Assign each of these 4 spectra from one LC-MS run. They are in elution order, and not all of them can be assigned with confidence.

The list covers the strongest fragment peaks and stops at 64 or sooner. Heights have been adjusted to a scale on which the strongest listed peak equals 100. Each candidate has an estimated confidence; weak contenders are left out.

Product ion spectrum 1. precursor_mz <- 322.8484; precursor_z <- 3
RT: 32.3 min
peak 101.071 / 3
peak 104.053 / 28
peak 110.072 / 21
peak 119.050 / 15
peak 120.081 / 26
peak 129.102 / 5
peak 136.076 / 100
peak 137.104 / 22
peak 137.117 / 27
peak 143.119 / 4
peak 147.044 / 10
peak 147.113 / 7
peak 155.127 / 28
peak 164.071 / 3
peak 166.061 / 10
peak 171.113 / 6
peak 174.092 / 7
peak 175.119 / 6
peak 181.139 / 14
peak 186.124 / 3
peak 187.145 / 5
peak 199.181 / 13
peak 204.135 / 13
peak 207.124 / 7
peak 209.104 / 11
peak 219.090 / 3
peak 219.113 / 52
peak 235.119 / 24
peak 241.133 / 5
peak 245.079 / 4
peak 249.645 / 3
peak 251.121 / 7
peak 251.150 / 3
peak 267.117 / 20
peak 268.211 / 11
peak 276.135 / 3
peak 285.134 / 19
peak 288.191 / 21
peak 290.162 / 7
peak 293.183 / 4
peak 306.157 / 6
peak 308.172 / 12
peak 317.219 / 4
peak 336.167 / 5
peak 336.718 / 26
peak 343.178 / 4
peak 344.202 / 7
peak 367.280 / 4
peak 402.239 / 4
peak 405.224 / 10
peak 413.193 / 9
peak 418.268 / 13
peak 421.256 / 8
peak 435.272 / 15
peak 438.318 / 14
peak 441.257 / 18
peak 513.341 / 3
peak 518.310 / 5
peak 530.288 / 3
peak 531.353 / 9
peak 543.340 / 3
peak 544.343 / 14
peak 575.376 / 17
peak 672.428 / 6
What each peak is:
ion	m/z
y(1)	155.127
y(2)	268.211
y(3)	367.280
y(4)	438.318
y(5)	575.376
y(5)++	288.191
y(6)	672.428
y(6)++	336.718
y(7)++	402.239
y(1)-H2O	137.117
a(2)	267.117
internal PHA	306.157
internal HAV	308.172
internal PHAV	405.224
internal HAVL	421.256
internal PHAVL	518.310
immonium M	104.053
immonium H	110.072
immonium Y	136.076
Best candidate: YMPHAVLK[+8.0142]
Reliability: near certain
Explained intensity: 46% | Bond coverage: 7 of 7 | Taxon: Homo sapiens | Order not shown by the fragments: none

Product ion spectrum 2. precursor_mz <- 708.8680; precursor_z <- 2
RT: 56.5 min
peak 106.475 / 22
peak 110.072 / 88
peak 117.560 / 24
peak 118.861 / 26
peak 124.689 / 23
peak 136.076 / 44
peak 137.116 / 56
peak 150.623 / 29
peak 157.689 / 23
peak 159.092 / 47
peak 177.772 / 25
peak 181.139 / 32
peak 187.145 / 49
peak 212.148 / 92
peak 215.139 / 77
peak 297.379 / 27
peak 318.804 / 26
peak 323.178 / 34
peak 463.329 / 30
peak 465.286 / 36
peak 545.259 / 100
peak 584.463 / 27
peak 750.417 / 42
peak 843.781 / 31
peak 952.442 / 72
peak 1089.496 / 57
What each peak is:
ion	m/z
y(2)	212.148
y(8)	952.442
y(9)	1089.496
y(9)++	545.259
b(2)	215.139
b(4)	465.286
b(7)	750.417
y(1)-H2O	137.116
y(3)-H2O	323.178
a(2)	187.145
immonium H	110.072
immonium Y	136.076
Best candidate: LTIHGDLYYEGK[+8.0142]
Reliability: likely

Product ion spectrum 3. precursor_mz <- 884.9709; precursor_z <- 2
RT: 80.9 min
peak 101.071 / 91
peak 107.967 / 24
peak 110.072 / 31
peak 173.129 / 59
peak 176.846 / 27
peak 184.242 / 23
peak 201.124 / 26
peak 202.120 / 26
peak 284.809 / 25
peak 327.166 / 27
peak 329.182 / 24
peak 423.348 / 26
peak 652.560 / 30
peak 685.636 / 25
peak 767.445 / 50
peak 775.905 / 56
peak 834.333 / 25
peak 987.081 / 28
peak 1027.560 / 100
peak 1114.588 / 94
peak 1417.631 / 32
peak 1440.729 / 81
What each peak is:
ion	m/z
y(6)	767.445
y(8)	1027.560
y(9)	1114.588
y(12)	1440.729
b(2)	201.124
b(3)	329.182
y(13)-H2O++	775.905
a(2)	173.129
internal QPT	327.166
immonium Q	101.071
Best candidate: TVQPTQSPYPTQLFR[+6.0201]
Reliability: very likely
Explained intensity: 65% | Bond coverage: 5 of 14 | Taxon: Homo sapiens | Order not shown by the fragments: T1-V2, P4-Q6, P8-Y9, P10-R15

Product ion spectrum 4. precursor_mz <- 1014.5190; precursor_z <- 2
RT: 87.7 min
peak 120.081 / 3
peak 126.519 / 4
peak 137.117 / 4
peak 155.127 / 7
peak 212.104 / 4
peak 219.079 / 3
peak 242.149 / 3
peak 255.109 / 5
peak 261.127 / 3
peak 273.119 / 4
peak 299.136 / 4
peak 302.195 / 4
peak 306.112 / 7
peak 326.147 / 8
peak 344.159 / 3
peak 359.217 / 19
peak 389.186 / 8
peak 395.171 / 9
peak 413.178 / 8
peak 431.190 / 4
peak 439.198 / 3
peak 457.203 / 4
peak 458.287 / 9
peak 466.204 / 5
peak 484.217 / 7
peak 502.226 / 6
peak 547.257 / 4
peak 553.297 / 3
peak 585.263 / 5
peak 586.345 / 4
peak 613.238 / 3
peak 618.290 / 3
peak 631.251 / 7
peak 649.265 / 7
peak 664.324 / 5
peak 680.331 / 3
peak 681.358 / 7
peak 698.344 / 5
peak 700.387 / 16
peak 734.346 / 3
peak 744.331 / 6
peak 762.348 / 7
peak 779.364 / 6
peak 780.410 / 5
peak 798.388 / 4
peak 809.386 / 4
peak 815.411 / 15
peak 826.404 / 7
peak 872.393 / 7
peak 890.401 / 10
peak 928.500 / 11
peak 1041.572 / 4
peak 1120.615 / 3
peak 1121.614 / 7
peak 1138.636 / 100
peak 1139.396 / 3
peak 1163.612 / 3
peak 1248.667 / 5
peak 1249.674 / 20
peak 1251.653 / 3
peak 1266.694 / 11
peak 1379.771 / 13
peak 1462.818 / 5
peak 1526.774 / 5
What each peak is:
ion	m/z
y(1)	155.127
y(2)	302.195
y(3)	359.217
y(4)	458.287
y(5)	586.345
y(6)	700.387
y(7)	815.411
y(8)	928.500
y(9)	1041.572
y(10)	1138.636
y(11)	1266.694
y(12)	1379.771
b(4)	273.119
b(5)	344.159
b(6)	431.190
b(7)	502.226
b(8)	649.265
b(9)	762.348
b(10)	890.401
y(1)-H2O	137.117
y(7)-NH3	798.388
y(10)-H2O	1120.615
y(10)-NH3	1121.614
y(11)-H2O	1248.667
y(11)-NH3	1249.674
y(13)-CH4SO	1462.818
b(4)-H2O	255.109
b(5)-H2O	326.147
b(6)-H2O	413.178
b(7)-H2O	484.217
b(8)-CH4SO	585.263
b(8)-H2O	631.251
b(9)-CH4SO	698.344
b(9)-H2O	744.331
b(10)-CH4SO	826.404
b(10)-H2O	872.393
a(9)	734.346
internal AM[+15.9949]	219.079
internal LQ	242.149
internal M[+15.9949]L	261.127
internal SAM[+15.9949]	306.112
internal M[+15.9949]LQ	389.186
internal DNQV	457.203
internal PLLDN	553.297
internal PLLDNQ	681.358
immonium F	120.081
Best candidate: AGGSASAM[+15.9949]LQPLLDNQVGFK[+8.0142]
Reliability: near certain
Explained intensity: 84% | Bond coverage: 16 of 19 | Taxon: Homo sapiens | Order not shown by the fragments: A1-S4

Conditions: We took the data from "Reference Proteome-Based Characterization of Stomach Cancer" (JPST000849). The sample was obtained from Homo sapiens. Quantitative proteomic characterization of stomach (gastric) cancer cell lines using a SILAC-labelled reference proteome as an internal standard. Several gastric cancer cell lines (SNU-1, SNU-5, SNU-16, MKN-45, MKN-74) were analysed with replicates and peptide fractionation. Recorded for this sample: strain: SNU-1; material: cells; health: stomach cancer; fraction: fraction 7. Proteolysis: trypsin. Mass spectrometer: Q Exactive. Fragmentation method: HCD.